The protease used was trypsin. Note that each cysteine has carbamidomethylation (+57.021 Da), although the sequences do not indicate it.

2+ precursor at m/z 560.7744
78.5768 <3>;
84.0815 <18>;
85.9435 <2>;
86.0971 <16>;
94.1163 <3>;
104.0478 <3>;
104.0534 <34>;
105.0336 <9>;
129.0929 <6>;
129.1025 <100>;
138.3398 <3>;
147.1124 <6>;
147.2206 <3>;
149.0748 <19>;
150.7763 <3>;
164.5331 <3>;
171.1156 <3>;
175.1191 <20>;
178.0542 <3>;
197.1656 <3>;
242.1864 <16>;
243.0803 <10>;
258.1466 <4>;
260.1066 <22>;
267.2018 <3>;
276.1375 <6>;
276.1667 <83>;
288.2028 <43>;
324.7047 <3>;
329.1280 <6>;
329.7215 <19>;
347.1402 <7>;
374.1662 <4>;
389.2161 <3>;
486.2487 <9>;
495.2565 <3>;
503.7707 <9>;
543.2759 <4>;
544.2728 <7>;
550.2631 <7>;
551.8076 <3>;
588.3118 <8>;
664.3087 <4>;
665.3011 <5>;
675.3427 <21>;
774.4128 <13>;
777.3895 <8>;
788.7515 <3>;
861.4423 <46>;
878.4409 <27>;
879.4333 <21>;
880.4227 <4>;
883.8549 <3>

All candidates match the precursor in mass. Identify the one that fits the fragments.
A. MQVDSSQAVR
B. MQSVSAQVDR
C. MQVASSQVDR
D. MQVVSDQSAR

MQSVSAQVDR, choice B.

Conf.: 99%
Marked peaks: y8+ (861.4423), M immonium (104.0534), b2+ (260.1066), y6+ (675.3427), y1+ (175.1191), y7+ (774.4128), b2-NH3+ (243.0803), y9-H2O++ (486.2487), y5+ (588.3118), b3+ (347.1402), b3-H2O+ (329.1280), int VSA (258.1466), y9++ (495.2565), y3+ (389.2161)